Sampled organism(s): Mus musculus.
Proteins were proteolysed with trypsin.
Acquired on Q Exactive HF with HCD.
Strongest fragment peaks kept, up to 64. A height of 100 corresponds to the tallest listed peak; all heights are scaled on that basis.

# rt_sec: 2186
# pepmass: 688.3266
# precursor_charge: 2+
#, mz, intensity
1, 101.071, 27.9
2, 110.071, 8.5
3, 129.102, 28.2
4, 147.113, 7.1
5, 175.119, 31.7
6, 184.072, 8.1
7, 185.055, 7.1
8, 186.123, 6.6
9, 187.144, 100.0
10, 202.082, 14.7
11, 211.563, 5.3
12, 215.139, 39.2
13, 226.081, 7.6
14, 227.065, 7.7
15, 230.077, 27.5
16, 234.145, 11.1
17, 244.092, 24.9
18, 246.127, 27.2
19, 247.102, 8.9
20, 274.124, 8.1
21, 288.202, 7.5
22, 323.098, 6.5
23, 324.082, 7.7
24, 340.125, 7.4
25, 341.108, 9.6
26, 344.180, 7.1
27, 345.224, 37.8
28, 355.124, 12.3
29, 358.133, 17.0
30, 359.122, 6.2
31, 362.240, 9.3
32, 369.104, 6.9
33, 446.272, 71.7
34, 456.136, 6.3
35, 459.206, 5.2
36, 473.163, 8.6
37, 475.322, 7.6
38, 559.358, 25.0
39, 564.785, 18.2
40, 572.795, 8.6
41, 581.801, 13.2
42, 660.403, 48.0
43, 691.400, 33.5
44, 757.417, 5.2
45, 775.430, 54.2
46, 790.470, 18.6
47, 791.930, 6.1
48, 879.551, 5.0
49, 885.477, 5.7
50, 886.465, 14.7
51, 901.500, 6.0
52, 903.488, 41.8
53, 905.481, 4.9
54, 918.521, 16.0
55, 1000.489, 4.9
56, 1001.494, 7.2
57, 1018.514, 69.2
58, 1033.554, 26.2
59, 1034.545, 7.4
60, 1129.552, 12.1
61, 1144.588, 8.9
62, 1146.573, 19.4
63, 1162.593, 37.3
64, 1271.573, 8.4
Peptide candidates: {"NDQDQDTITGLR": "99%"}
Elemental formula: C54H90N18O24
Calculated mass: 1374.6375 Da
Precursor error: +0.8 ppm
Explained intensity: 53%
Bonds covered: 10 of 11
Precursor neutral mass: 1374.639 Da
What each peak is: 446.272 (y4) | 1018.514 (y9) | 775.430 (y7) | 660.403 (y6) | 903.488 (y8) | 345.224 (y3) | 175.119 (y1) | 101.071 (Q immonium) | 230.077 (b2) | 559.358 (y5) | 244.092 (internal-DQ) | 1146.573 (y10) | 564.785 (y10-H2O++) | 358.133 (b3) | 202.082 (a2) | 886.465 (y8-NH3) | 1129.552 (y10-NH3) | 341.108 (b3-NH3) | 473.163 (b4) | 288.202 (y2) | 340.125 (b3-H2O) | 1001.494 (y9-NH3) | 456.136 (b4-NH3) | 359.122 (internal-DQD) | 885.477 (y8-H2O) | 757.417 (y7-H2O)
Likely also present: TLEDQVSELKSK (2+, m/z 688.87): 147.113 (y1) | 215.139 (b2) | 234.145 (y2) | 344.180 (b3) | 362.240 (y3) | 459.206 (b4) | 475.322 (y4) | 691.400 (y6) | 790.470 (y7) | 918.521 (y8) | 1033.554 (y9) | 1162.593 (y10)